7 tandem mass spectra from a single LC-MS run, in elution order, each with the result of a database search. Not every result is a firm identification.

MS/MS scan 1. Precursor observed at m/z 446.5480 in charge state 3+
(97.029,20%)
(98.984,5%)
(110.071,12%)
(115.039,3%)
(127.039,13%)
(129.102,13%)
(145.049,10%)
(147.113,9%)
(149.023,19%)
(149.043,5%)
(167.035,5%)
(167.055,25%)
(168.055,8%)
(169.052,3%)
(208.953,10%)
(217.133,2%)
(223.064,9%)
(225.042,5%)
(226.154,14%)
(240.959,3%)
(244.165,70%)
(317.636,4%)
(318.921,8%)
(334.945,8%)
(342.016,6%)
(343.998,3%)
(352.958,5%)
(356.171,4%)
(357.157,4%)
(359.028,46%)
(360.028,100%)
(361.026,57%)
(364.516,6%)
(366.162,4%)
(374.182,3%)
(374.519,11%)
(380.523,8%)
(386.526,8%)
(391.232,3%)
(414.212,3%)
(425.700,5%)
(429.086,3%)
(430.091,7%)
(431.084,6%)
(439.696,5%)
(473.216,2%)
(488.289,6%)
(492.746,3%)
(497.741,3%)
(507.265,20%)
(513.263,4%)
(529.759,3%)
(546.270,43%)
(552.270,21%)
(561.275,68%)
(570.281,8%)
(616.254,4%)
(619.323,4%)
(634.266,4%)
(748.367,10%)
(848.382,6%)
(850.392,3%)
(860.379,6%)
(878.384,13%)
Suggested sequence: no reliable match
Measured neutral mass: 1336.622 Da

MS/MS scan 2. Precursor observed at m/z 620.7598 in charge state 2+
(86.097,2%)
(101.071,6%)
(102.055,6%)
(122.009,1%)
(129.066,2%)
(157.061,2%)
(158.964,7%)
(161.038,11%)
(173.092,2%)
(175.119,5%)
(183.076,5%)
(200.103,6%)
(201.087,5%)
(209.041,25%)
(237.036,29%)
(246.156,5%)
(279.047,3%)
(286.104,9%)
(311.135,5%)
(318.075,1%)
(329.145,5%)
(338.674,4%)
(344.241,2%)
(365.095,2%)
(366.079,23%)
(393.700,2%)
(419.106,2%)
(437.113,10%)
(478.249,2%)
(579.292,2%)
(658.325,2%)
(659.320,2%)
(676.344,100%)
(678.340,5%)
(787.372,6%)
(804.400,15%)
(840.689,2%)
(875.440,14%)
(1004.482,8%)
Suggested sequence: SC[+45.9877]Q[+0.9840]AQPTTMAR
Assignment confidence: 90%
Protein match: Kappa-casein (CSN3, P02668)
Protein's organism: Bos taurus
Measured neutral mass: 1239.505 Da
Annotation: y1+ 175.119; y2+ 246.156; y4+ 478.249; y5+ 579.292; y6+ 676.344; y6++ 338.674; y7+ 804.400; y8+ 875.440; y9+ 1004.482; b2+ 237.036; b3+ 366.079; b4+ 437.113; y6-NH3+ 659.320; y7-NH3+ 787.372; y7-H2O++ 393.700; b4-H2O+ 419.106; a2+ 209.041; int Q[+0.9840]A-CO 173.092; int AQ 200.103; int Q[+0.9840]A 201.087; int C[+45.9877]Q[+0.9840] 279.047; int Q[+0.9840]AQ 329.145; immonium Q 101.071

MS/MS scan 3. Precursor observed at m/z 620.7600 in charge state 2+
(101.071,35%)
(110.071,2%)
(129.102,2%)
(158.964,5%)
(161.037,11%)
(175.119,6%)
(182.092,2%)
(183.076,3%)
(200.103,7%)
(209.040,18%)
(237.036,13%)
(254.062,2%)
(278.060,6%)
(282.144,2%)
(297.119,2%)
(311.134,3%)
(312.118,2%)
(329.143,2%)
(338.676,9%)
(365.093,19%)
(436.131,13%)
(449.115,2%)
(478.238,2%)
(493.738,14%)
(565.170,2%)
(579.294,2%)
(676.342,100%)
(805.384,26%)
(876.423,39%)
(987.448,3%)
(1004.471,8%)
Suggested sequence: SC[+45.9877]QAQ[+0.9840]PTTMAR
Assignment confidence: 90%
Protein match: Kappa-casein (CSN3, P02668)
Protein's organism: Bos taurus
Measured neutral mass: 1239.505 Da
Annotation: y1+ 175.119; y4+ 478.238; y5+ 579.294; y6+ 676.342; y6++ 338.676; y7+ 805.384; y8+ 876.423; y9+ 1004.471; b2+ 237.036; b3+ 365.093; b4+ 436.131; b5+ 565.170; y9-NH3+ 987.448; y9-H2O++ 493.738; a2+ 209.040; int QA 200.103; int C[+45.9877]Q 278.060; int QAQ[+0.9840] 329.143; immonium Q 101.071

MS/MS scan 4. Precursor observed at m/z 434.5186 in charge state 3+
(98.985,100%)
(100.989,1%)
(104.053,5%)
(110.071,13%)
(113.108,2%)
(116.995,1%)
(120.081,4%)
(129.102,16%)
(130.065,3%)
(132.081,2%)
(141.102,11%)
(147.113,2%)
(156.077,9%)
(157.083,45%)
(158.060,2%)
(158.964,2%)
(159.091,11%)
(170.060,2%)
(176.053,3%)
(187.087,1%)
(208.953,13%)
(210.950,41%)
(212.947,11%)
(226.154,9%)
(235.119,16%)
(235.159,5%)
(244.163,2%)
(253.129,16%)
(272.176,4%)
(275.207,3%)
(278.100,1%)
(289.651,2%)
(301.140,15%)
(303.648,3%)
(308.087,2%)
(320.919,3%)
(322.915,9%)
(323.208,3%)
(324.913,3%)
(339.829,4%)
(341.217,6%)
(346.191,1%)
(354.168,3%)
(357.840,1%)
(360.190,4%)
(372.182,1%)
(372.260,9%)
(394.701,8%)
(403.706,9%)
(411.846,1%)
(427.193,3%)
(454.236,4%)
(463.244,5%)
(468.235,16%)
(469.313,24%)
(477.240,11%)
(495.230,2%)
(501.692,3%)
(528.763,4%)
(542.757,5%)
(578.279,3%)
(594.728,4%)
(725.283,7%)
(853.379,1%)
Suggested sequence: IWC[+45.9877]KDDQNPH
Assignment confidence: 90%
Protein match: Alpha-lactalbumin (LALBA, P00711)
Protein's organism: Bos taurus
Measured neutral mass: 1300.534 Da
Annotation: y1+ 156.077; y2+ 253.129; y4+ 495.230; y6+ 725.283; y7+ 853.379; y7++ 427.193; y8++ 501.692; y9++ 594.728; y2-H2O+ 235.119; a2+ 272.176; immonium H 110.071; immonium W 159.091

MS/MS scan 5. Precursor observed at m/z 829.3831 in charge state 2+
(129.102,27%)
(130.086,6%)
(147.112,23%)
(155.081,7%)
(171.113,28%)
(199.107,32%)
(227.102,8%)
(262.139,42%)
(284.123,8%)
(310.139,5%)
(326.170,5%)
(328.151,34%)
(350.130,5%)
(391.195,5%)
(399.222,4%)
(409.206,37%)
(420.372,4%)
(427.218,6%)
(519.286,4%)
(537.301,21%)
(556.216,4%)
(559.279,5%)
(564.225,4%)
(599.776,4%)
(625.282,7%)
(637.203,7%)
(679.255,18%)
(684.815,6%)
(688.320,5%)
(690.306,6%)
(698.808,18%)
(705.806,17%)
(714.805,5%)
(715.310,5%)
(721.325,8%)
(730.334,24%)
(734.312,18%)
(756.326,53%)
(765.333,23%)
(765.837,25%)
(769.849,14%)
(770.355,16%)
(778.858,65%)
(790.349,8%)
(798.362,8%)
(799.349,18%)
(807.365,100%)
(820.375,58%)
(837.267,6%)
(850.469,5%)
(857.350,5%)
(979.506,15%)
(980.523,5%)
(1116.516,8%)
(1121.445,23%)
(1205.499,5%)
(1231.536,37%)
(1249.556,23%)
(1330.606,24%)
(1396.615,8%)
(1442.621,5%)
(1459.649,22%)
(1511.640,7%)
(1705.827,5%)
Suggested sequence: TPEVDDEALEKFDK plus a sodium ion in place of a proton (+21.982 Da), site not determined
Assignment confidence: 90%
Protein match: Beta-lactoglobulin (LGB, P02754)
Protein's organism: Bos taurus
Measured neutral mass: 1656.752 Da
Annotation: y1+ 147.112; y2+ 262.139; y3+ 409.206; y4+ 537.301; y7+ 850.469; y8+ 979.506; y9+ 1116.516; y10+ 1231.536; y11+ 1330.606; y12+ 1459.649; y12++ 730.334; y13++ 778.858; b2+ 199.107; b3+ 328.151; b4+ 427.218; b6+ 679.255; b10+ 1121.445; b11+ 1249.556; b11++ 625.282; b12+ 1396.615; b12++ 698.808; b13+ 1511.640; b13++ 756.326; y1-H2O+ 129.102; y1-NH3+ 130.086; y3-H2O+ 391.195; y4-H2O+ 519.286; y12-NH3+ 1442.621; y12-H2O++ 721.325; y13-H2O++ 769.849; y13-NH3++ 770.355; b3-H2O+ 310.139; b12-NH3++ 690.306; a2+ 171.113; a4+ 399.222; prec-H2O++ 820.375; int PE 227.102; int PEV 326.170

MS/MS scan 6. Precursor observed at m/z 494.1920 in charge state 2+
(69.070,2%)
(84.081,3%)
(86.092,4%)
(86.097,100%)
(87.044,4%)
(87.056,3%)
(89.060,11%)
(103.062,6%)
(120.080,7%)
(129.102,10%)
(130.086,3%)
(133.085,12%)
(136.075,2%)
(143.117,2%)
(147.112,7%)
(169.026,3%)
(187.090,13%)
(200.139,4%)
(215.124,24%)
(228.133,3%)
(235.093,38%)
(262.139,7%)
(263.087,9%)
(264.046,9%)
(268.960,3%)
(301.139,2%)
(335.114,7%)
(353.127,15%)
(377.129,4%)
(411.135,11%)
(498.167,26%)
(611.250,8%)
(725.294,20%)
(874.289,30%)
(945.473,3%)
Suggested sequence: IC[+45.9877]NISC[+45.9877]DK
Assignment confidence: 90%
Protein match: Alpha-lactalbumin (LALBA, P00711)
Protein's organism: Bos taurus
Measured neutral mass: 986.369 Da
Annotation: y1+ 147.112; y2+ 262.139; y3+ 411.135; y4+ 498.167; y5+ 611.250; y6+ 725.294; y7+ 874.289; b2+ 263.087; b3+ 377.129; y1-H2O+ 129.102; y1-NH3+ 130.086; a2+ 235.093; int NI-CO 200.139; int NI 228.133; int C[+45.9877]N 264.046; immonium K-NH3 84.081; immonium L/I 86.097; immonium N 87.056

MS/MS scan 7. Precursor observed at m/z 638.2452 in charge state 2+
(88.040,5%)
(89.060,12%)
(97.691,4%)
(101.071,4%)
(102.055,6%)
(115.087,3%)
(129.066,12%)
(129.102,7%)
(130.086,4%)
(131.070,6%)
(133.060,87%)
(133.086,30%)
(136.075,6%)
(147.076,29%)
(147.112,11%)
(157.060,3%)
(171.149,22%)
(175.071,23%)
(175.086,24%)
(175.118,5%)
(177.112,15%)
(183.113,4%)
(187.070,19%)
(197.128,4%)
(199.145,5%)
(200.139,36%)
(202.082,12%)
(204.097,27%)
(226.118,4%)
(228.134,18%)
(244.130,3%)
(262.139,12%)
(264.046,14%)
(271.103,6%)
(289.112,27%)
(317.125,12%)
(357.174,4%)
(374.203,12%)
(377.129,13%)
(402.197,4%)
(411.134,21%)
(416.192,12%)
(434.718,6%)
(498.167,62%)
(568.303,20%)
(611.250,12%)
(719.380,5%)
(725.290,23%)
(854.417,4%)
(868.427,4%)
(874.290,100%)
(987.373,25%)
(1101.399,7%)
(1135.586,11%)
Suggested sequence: SSNIC[+45.9877]NISC[+45.9877]DK
Assignment confidence: 90%
Protein match: Alpha-lactalbumin (LALBA, P00711)
Protein's organism: Bos taurus
Measured neutral mass: 1274.476 Da
Annotation: y1+ 147.112; y2+ 262.139; y3+ 411.134; y4+ 498.167; y5+ 611.250; y6+ 725.290; y7+ 874.290; y8+ 987.373; b2+ 175.071; b3+ 289.112; b4+ 402.197; y1-H2O+ 129.102; y1-NH3+ 130.086; y2-H2O+ 244.130; b2-H2O+ 157.060; b3-H2O+ 271.103; a2+ 147.076; a4+ 374.203; int NI-CO 200.139; int SN 202.082; int NI 228.134; int C[+45.9877]N 264.046; int NIC[+45.9877] 377.129; immonium D 88.040

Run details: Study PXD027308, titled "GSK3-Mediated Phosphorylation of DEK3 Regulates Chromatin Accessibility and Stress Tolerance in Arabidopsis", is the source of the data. The sample material stems from Arabidopsis thaliana. Sample conditions: material: seedling nuclei; time: 10 days old; genotype: DEK3-GFP wild type; treatment: GFP immunoprecipitation; extract: anti-GFP pull-down of cross-linked nuclear extract. Digest: trypsin. Mass spectrometer: Q Exactive. Fragmentation method: HCD.